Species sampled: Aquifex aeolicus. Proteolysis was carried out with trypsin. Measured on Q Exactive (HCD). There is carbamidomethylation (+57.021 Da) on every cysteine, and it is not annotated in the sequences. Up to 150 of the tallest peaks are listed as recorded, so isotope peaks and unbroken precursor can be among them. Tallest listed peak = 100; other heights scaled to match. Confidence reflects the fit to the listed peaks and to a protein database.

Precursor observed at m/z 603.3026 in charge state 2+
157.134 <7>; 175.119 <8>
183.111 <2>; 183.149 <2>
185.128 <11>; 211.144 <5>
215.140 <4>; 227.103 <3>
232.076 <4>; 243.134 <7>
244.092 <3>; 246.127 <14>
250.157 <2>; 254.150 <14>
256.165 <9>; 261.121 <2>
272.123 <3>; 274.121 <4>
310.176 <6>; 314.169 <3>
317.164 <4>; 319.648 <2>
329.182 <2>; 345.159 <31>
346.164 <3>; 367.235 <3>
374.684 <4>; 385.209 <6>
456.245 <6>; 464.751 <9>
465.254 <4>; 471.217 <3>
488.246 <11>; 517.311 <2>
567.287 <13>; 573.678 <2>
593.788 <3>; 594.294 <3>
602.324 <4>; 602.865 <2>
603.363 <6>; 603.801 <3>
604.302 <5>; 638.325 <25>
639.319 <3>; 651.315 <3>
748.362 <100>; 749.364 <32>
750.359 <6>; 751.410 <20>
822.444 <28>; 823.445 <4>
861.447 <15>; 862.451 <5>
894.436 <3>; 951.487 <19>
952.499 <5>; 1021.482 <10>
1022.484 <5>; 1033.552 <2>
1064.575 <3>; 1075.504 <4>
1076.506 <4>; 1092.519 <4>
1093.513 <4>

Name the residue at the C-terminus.
It is arginine (R).

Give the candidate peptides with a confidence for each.
IACLPYPSER
Posterior probability: 99%
Competing matches: n/a

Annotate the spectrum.
748.36 = y6 | 749.36 = y6 M+1 | 345.16 = b3 | 861.45 = y7 | 246.13 = int CL-CO | 488.25 = y4 | 185.13 = b2 | 1021.48 = y8 | 175.12 = y1 | 157.13 = a2 | 862.45 = y7 M+1 | 1022.48 = y8 M+1 | 211.14 = int LP | 232.08 = int AC | 274.12 = int CL | 317.16 = a3 | 1092.52 = y9 | 374.68 = y6++ | 651.32 = y5 | 471.22 = y4-NH3 | 346.16 = b3 M+1 | 183.15 = int LP-CO | 261.12 = int PY
Further peaks fit a co-eluting peptide: AALEAIAYQTR (2+, m/z 603.83): 256.17 = b3 | 385.21 = b4 | 456.25 = b5 | 567.29 = y4 | 638.33 = y5 | 751.41 = y6 | 822.44 = y7 | 951.49 = y8 | 1064.58 = y9